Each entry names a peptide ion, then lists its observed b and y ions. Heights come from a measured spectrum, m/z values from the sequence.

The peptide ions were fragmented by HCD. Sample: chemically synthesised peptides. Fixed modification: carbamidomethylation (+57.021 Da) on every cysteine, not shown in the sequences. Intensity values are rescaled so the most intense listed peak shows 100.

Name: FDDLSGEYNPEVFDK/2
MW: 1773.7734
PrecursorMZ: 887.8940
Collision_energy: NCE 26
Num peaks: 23
147.113 5 y1
262.140 14 y2
263.103 16 b2
378.130 100 b3
409.208 38 y3
491.214 12 b4
508.277 10 y4
578.246 18 b5
635.267 4 b6
637.319 4 y5
699.333 3 y12(2+)
734.372 54 y6
764.310 8 b7
848.415 28 y7
927.373 7 b8
1011.478 43 y8
1041.416 6 b9
1140.521 17 y9
1197.542 72 y10
1284.574 91 y11
1366.580 4 b12
1397.658 10 y12
1512.685 6 y13

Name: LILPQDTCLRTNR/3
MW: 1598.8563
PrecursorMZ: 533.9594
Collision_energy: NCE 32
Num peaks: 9
175.119 4 y1
227.175 23 b2
340.259 2 b3
460.740 10 y7(2+)
518.254 6 y8(2+)
582.283 12 y9(2+)
630.809 100 y10(2+)
687.351 46 y11(2+)
743.893 4 y12(2+)

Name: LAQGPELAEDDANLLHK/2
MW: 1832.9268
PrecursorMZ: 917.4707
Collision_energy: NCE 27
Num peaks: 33
147.113 3 y1
185.128 13 b2
284.172 28 y2
313.187 19 b3
370.208 17 b4
397.256 16 y3
510.340 7 y4
596.304 12 b6
619.822 5 y11(2+)
624.383 7 y5
695.420 17 y6
709.388 15 b7
732.870 51 y13(2+)
761.381 65 y14(2+)
780.425 10 b8
810.447 18 y7
825.410 55 y15(2+)
844.418 8 b16(2+)
860.929 26 y16(2+)
909.468 12 b9
925.474 27 y8
1024.495 3 b10
1054.516 50 y9
1125.553 100 y10
1139.521 3 b11
1210.559 1 b12
1238.638 32 y11
1324.602 6 b13
1367.680 6 y12
1437.686 4 b14
1464.733 45 y13
1521.754 52 y14
1550.770 3 b15

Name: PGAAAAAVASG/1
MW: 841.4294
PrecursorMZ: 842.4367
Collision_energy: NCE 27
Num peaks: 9
226.119 11 b3
297.156 13 b4
368.193 18 b5
439.230 37 b6
475.251 10 y6
510.267 84 b7
609.336 100 b8
680.373 72 b9
767.405 43 b10

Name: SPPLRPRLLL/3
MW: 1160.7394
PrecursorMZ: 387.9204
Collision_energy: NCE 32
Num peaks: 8
132.102 5 y1
185.092 4 b2
245.186 1 y2
384.266 3 y6(2+)
440.808 3 y7(2+)
489.335 100 y8(2+)
537.861 13 y9(2+)
611.424 10 y5

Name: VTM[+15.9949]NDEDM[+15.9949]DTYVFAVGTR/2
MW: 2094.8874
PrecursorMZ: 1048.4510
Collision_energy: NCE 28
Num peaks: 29
175.119 7 y1
201.123 2 b2
276.167 5 y2
333.188 100 y3
348.159 4 b3
432.257 39 y4
462.202 4 b4
503.294 58 y5
577.229 10 b5
650.362 89 y6
706.271 5 b6
749.430 34 y7
821.298 6 b7
912.494 26 y8
948.393 10 y16(2+)
998.917 10 y17(2+)
1013.541 18 y9
1083.360 6 b9
1128.568 22 y10
1184.408 3 b10
1275.604 18 y11
1347.472 8 b11
1390.631 26 y12
1446.540 7 b12
1519.673 16 y13
1593.608 4 b13
1634.700 13 y14
1664.646 2 b14
1748.743 14 y15

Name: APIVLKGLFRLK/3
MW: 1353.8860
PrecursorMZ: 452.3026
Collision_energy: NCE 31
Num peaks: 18
147.113 4 y1
169.097 27 b2
282.181 7 b3
338.729 4 y5(2+)
367.240 13 y6(2+)
381.250 4 b4
416.298 4 y3
431.287 35 y7(2+)
487.829 36 y8(2+)
537.363 93 y9(2+)
563.366 20 y4
593.905 100 y10(2+)
642.432 38 y11(2+)
676.450 5 y5
733.472 56 y6
861.567 20 y7
974.651 11 y8
1073.719 4 y9

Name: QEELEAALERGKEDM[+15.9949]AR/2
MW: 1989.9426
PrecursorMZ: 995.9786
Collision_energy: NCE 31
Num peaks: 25
175.119 15 y1
246.156 4 y2
258.108 21 b2
387.151 34 b3
393.191 32 y3
500.235 12 b4
508.218 17 y4
629.278 14 b5
637.261 20 y5
646.325 5 y11(2+)
681.843 6 y12(2+)
700.315 13 b6
746.365 5 y13(2+)
765.356 5 y6
771.352 26 b7
802.907 13 y14(2+)
822.377 100 y7
867.428 15 y15(2+)
884.436 15 b8
978.479 41 y8
1107.521 23 y9
1220.605 20 y10
1291.642 14 y11
1362.679 20 y12
1491.722 5 y13